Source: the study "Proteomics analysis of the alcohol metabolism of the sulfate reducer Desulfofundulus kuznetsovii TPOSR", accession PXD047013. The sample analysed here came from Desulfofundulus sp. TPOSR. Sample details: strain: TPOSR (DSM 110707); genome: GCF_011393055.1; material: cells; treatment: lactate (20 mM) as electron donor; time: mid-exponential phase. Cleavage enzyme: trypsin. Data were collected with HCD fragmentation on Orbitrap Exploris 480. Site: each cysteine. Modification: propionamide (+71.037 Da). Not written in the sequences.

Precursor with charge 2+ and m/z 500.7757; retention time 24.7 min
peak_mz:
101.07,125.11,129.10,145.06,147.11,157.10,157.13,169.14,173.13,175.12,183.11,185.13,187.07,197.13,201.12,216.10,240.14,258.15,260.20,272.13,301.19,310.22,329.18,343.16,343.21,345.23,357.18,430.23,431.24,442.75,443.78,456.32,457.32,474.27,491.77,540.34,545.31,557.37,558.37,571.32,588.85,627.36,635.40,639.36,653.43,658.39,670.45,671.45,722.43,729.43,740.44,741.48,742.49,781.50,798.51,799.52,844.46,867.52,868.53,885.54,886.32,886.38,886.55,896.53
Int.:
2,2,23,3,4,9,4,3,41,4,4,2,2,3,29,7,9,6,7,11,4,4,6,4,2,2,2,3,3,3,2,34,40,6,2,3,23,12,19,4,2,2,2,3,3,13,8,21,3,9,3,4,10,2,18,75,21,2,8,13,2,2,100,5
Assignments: 175.12 y1, 345.23 y3, 474.27 y4, 545.31 y5, 658.39 y6, 729.43 y7, 844.46 y8, 157.10 b2, 272.13 b3, 343.16 b4, 129.10 a2, 491.77 parent-H2O(2+)
Candidate: GVN(deam)ALAEAVR, confident, 99%
Precursor error: +1.9 ppm; Intensity explained: 19%; Bonds covered: 7 of 9; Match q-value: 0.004; From protein: Chaperonin GroEL (groEL, A0A1M6E6S5); Observed mass: 999.537 Da; Stretches of unproven order: G1-V2, A8-V9